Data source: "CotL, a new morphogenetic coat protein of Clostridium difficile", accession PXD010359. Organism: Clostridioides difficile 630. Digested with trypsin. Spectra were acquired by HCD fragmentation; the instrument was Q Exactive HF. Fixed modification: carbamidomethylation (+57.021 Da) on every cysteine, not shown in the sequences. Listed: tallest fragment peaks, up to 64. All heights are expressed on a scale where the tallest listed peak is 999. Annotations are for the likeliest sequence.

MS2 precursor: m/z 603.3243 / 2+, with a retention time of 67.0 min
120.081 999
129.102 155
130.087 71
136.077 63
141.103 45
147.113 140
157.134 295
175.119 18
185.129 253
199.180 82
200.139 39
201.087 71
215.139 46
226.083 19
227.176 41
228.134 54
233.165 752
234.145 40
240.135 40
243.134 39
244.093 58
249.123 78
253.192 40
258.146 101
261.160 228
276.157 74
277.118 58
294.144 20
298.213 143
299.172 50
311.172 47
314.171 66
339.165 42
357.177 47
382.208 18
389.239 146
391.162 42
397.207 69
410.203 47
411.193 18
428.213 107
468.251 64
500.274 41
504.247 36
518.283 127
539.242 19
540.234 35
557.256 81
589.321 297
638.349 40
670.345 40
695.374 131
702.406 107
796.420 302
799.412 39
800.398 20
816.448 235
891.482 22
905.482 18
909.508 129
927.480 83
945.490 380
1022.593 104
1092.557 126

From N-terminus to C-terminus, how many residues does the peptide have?
Residue count: 10.

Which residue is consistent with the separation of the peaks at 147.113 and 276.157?
The gap amounts to 129.044; the matching residue is glutamate (E) at residue mass 129.043.

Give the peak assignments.
- 147.113: y1
- 276.157: y2
- 389.239: y3
- 518.283: y4
- 589.321: y5
- 702.406: y6
- 816.448: y7
- 945.490: y8
- 1092.557: y9
- 261.160: b2
- 504.247: b4
- 129.102: y1-H2O
- 130.087: y1-NH3
- 258.146: y2-H2O
- 500.274: y4-H2O
- 927.480: y8-H2O
- 233.165: a2
- 200.139: int(NI-CO)
- 201.087: int(AE)
- 215.139: int(EI-CO)
- 226.083: int(EN-H2O)
- 228.134: int(NI)
- 243.134: int(EI)
- 244.093: int(EN)
- 249.123: int(FE-CO)
- 277.118: int(FE)
- 299.172: int(NIA)
- 314.171: int(IAE)
- 339.165: int(ENI-H2O)
- 357.177: int(ENI)
- 391.162: int(FEN)
- 428.213: int(ENIA)
- 120.081: Imm-F

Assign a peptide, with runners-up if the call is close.
LFENIAEIEK
Confidence in the match: 99%
Likely interfering peptide: AILLTGGIAYSK (2+), giving b2 185.129, y2 234.145, b3 298.213, y3 397.207, y6 638.349, y7 695.374, y8 796.420, y9 909.508, y10 1022.593